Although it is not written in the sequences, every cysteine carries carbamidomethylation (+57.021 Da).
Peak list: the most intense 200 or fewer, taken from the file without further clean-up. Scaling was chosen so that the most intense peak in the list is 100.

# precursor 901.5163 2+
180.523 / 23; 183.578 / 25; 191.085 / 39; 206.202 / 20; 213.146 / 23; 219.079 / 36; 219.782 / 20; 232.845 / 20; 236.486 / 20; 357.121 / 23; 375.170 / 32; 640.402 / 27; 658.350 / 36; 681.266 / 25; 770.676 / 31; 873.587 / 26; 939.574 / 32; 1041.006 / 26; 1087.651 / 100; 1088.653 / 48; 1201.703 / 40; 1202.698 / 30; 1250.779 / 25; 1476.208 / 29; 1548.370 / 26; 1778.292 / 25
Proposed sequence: SMVGLLNPYAVLLLNGK (very likely)
PTMs: none | Elemental formula: C83H140N20O22S | Theoretical neutral mass: 1801.0172 Da | Share of listed intensity explained: 44% | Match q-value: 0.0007 | From protein: Putative lipid-binding protein (CTHT_0056130, G0SC68) | Species: Chaetomium thermophilum | Stretches of unproven order: S1-M2, V3-G4, P8-K17
Peak annotations: 1087.651 -> y10, 1201.703 -> y11, 219.079 -> b2, 375.170 -> b4, 640.402 -> y6-NH3, 191.085 -> a2, 1088.653 -> y10 iso1, 1202.698 -> y11 iso1

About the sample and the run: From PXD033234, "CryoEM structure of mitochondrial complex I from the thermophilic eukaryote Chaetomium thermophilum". The origin of the sample is Thermochaetoides thermophila. Recorded for this sample: material: purified mitochondrial complex I. Proteins were cut into peptides with trypsin. Fragmentation was carried out by HCD, with Orbitrap Fusion Lumos as the instrument.